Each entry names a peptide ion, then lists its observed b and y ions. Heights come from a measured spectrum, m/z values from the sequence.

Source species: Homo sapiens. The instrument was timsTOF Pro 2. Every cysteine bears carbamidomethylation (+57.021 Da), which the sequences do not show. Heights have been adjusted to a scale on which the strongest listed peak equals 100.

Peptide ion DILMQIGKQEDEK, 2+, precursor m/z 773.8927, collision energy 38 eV
* 473.243|24% [b4]
* 648.284|50% [y5]
* 714.385|100% [b6]
* 833.400|85% [y7]
* 946.484|67% [y8]
* 1074.543|50% [y9]

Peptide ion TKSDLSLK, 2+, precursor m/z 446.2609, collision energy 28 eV
* 260.197|39% [y2]
* 317.182|46% [b3]
* 347.229|31% [y3]
* 460.313|25% [y4]
* 545.293|44% [b5]
* 575.340|13% [y5]
* 632.325|9% [b6]
* 662.372|100% [y6]
* 790.467|32% [y7]

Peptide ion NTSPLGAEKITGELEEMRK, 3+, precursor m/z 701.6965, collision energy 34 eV
* 303.130|25% [b3]
* 434.254|45% [y3]
* 467.737|56% [y7++]
* 496.247|50% [y8++]
* 546.771|43% [y9++]
* 563.297|40% [y4]
* 667.361|61% [y11++]
* 692.340|32% [y5]
* 731.882|77% [y12++]
* 805.424|54% [y6]
* 852.453|52% [y15++]
* 900.938|40% [b17++]
* 900.980|100% [y16++]
* 934.466|13% [y7]
* 944.496|7% [y17++]
* 991.488|30% [y8]
* 995.020|40% [y18++]
* 1092.535|49% [y9]
* 1205.620|28% [y10]
* 1333.714|15% [y11]

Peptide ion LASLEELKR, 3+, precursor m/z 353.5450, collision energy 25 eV
* 416.298|34% [y3]
* 437.753|68% [y7++]
* 545.341|100% [y4]
* 674.383|81% [y5]
* 787.467|46% [y6]
* 874.499|48% [y7]

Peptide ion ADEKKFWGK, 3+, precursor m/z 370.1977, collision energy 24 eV
* 204.134|60% [y2]
* 316.114|41% [b3]
* 390.214|100% [y3]
* 397.240|76% [y6++]
* 519.274|49% [y8++]
* 537.282|55% [y4]
* 572.304|53% [b5]
* 665.377|51% [y5]
* 719.372|28% [b6]
* 793.472|31% [y6]

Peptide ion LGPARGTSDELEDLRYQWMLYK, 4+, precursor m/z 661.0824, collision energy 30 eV
* 310.176|43% [y2]
* 423.260|69% [y3]
* 554.301|27% [y4]
* 650.847|100% [y9++]
* 653.373|51% [b7]
* 708.361|55% [y10++]
* 772.882|35% [y11++]
* 829.424|53% [y12++]
* 855.432|36% [b9]
* 893.945|48% [y13++]
* 951.459|94% [y14++]
* 951.471|41% [b17++]
* 994.975|34% [y15++]
* 1031.502|35% [y7]
* 1045.499|39% [y16++]

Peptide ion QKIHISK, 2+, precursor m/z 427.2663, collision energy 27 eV
* 234.145|95% [y2]
* 347.229|88% [y3]
* 370.245|64% [b3]
* 484.288|100% [y4]
* 507.304|89% [b4]
* 597.372|31% [y5]
* 707.420|56% [b6]
* 725.467|69% [y6]

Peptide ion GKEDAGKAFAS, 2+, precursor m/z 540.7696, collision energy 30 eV
* 315.166|77% [b3]
* 430.193|88% [b4]
* 501.230|43% [b5]
* 523.287|48% [y5]
* 580.309|100% [y6]
* 651.346|32% [y7]
* 686.347|89% [b7]
* 757.384|77% [b8]
* 766.373|46% [y8]
* 895.416|73% [y9]
* 904.452|54% [b9]
* 975.489|38% [b10]

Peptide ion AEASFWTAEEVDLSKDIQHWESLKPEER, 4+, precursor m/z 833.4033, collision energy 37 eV
* 272.124|50% [b3]
* 304.162|16% [y2]
* 359.156|47% [b4]
* 429.738|57% [y7++]
* 433.204|32% [y3]
* 506.225|99% [b5]
* 530.257|67% [y4]
* 587.299|78% [y9++]
* 655.828|100% [y10++]
* 658.352|44% [y5]
* 692.304|31% [b6]
* 719.857|49% [y11++]
* 771.436|51% [y6]
* 793.352|35% [b7]
* 833.913|38% [y13++]
* 858.468|22% [y7]
* 864.389|13% [b8]
* 897.960|48% [y14++]
* 941.476|89% [y15++]
* 987.511|76% [y8]
* 998.018|49% [y16++]
* 1055.532|32% [y17++]
* 1105.066|38% [y18++]
* 1122.474|35% [b10]
* 1169.587|49% [y19++]
* 1173.590|16% [y9]
* 1234.109|33% [y20++]
* 1269.627|28% [y21++]
* 1320.151|35% [y22++]
* 1413.191|44% [y23++]

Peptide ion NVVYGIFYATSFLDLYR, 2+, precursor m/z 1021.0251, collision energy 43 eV
* 214.119|14% [b2]
* 313.187|47% [b3]
* 451.266|47% [y3]
* 476.250|100% [b4]
* 533.272|95% [b5]
* 566.293|57% [y4]
* 646.356|66% [b6]
* 679.377|85% [y5]
* 793.424|72% [b7]
* 826.446|71% [y6]
* 913.478|54% [y7]
* 956.488|17% [b8]
* 1014.525|69% [y8]
* 1027.525|23% [b9]
* 1085.563|18% [y9]
* 1128.572|23% [b10]
* 1248.626|28% [y10]
* 1395.694|23% [y11]
* 1508.778|25% [y12]
* 1565.800|29% [y13]

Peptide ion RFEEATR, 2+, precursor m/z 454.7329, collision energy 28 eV
* 304.177|100% [b2]
* 347.204|81% [y3]
* 433.219|55% [b3]
* 476.246|73% [y4]
* 562.262|79% [b4]
* 605.289|100% [y5]
* 633.299|92% [b5]
* 734.347|71% [b6]
* 752.357|44% [y6]

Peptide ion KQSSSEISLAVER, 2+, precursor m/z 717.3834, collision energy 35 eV
* 257.161|78% [b2]
* 344.193|35% [b3]
* 403.230|73% [y3]
* 474.267|63% [y4]
* 587.351|61% [y5]
* 647.299|74% [b6]
* 674.383|89% [y6]
* 760.384|98% [b7]
* 787.467|100% [y7]
* 916.510|59% [y8]
* 1003.542|83% [y9]
* 1031.537|63% [b10]
* 1090.574|29% [y10]
* 1130.605|21% [b11]
* 1177.606|83% [y11]
* 1259.648|58% [b12]
* 1305.664|22% [y12]

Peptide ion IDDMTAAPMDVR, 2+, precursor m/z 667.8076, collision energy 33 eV
* 229.118|8% [b2]
* 274.187|21% [y2]
* 344.145|94% [b3]
* 389.214|10% [y3]
* 475.186|14% [b4]
* 520.255|34% [y4]
* 576.233|13% [b5]
* 617.308|100% [y5]
* 647.271|10% [b6]
* 688.345|71% [y6]
* 718.308|10% [b7]
* 759.382|66% [y7]
* 860.429|87% [y8]
* 991.470|8% [y9]
* 1106.497|13% [y10]
* 1221.524|8% [y11]

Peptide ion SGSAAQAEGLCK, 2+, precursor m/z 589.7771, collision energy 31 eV
* 232.093|51% [b3]
* 303.130|36% [b4]
* 307.143|100% [y2]
* 374.167|13% [b5]
* 477.249|41% [y4]
* 573.263|20% [b7]
* 606.292|43% [y5]
* 677.329|63% [y6]
* 702.305|37% [b8]
* 759.327|34% [b9]
* 805.387|29% [y7]
* 876.424|77% [y8]
* 947.461|31% [y9]
* 1034.494|29% [y10]